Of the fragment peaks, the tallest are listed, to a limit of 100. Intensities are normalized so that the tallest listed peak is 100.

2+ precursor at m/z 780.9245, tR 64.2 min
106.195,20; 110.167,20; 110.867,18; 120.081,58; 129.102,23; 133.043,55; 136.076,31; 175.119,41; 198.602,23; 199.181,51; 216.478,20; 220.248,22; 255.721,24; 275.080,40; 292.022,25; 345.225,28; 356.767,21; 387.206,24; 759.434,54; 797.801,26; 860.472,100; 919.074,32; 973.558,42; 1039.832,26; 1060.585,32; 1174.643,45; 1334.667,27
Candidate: LLC[+57.0215]NSLTSVLDAVR
Reliability: 99%
Modified residues: carbamidomethylation on C3
Precursor error: +0.2 ppm
From protein: Gem (Nuclear organelle) associated protein 4 (Gemin4, Q6P6L6)
Position in protein: 942-955
Organism: Mus musculus
Measured neutral mass: 1559.834 Da
Order not shown by the fragments: S8-D11, A12-V13
Identified fragments: 175.12: y1 | 345.23: y3 | 759.43: y7 | 860.47: y8 | 973.56: y9 | 1060.59: y10 | 1174.64: y11 | 1334.67: y12 | 387.21: b3 | 199.18: a2 | 275.08: internal-C[+57.0215]N | 133.04: immonium C(cam)

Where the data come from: Organism(s): Mus musculus. Protein cleavage by trypsin. Tandem mass spectra were obtained on Q Exactive by means of HCD fragmentation.